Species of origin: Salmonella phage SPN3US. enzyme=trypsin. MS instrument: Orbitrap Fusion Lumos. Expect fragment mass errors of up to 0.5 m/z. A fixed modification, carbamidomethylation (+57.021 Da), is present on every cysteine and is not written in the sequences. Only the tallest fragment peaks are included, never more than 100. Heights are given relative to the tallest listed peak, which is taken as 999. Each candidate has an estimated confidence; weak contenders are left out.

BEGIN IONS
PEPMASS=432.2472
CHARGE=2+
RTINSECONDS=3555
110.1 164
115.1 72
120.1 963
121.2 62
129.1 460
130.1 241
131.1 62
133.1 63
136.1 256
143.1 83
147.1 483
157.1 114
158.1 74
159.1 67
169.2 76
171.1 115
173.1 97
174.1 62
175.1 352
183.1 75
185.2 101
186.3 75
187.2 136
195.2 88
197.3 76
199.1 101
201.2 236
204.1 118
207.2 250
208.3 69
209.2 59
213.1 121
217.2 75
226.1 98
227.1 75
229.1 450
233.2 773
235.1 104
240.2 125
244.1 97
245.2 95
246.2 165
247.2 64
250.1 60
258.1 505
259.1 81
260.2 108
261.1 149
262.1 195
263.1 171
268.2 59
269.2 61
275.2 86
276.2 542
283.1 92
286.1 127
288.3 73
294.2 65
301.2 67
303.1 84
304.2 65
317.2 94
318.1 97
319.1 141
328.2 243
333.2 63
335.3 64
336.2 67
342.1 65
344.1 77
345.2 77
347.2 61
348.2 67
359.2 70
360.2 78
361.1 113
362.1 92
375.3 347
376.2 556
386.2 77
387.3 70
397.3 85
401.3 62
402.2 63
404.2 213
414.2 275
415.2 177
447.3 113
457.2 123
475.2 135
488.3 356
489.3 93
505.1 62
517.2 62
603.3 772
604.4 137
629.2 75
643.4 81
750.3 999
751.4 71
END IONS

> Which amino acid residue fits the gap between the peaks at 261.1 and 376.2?
Spacing 115.1 -> aspartate (D), residue mass 115.0.

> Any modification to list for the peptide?
No modification to report.

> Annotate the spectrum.
| m/z | ion |
|---|---|
| 147.1 | y1+ |
| 276.2 | y2+ |
| 375.3 | y3+ |
| 488.3 | y4+ |
| 603.3 | y5+ |
| 750.3 | y6+ |
| 261.1 | b2+ |
| 376.2 | b3+ |
| 129.1 | y1-H2O+ |
| 258.1 | y2-H2O+ |
| 233.2 | a2+ |
| 348.2 | a3+ |
| 120.1 | immonium F |
| 604.4 | y5+ 13C |
| 751.4 | y6+ 13C |

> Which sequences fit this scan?
#1 IFDLVEK (prob. 0.99)

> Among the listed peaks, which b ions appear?
b2 and b3.

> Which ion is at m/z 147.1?
The peak at m/z 147.1 is y1+: the last residue (K), charge 1+.